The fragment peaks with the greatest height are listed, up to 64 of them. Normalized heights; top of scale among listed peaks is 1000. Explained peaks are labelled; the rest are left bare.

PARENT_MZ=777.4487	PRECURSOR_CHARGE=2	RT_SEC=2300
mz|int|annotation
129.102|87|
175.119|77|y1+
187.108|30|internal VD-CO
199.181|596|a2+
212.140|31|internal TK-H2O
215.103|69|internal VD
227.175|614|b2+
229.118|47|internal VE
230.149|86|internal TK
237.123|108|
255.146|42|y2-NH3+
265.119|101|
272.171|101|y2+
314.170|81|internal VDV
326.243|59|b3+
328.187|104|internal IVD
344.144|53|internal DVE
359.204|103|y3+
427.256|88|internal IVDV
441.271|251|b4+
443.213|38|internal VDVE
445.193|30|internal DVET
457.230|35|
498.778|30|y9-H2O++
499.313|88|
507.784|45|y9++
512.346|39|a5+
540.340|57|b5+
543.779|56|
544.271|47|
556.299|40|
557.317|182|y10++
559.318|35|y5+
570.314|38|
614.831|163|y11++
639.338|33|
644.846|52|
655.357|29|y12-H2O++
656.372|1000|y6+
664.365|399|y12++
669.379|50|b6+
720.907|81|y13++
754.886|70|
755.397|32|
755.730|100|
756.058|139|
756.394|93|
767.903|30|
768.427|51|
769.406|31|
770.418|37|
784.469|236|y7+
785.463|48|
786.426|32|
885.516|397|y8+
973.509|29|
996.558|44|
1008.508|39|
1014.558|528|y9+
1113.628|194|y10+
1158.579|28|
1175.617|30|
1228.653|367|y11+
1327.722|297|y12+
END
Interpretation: LIVDVETKPSISPR - confident, 99%
Calculated monoisotopic mass: 1552.8825 Da | Matched intensity: 81% | Backbone bonds with an ion: 12 of 13 | Organism: Frankia alni | Neutral mass: 1552.883 Da

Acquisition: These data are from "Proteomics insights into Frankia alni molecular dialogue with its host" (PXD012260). Sample: Frankia alni ACN14a. Conditions of this sample: strain: ACN14a. Proteins were cut into peptides with trypsin. Mass spectrometer used: Q Exactive.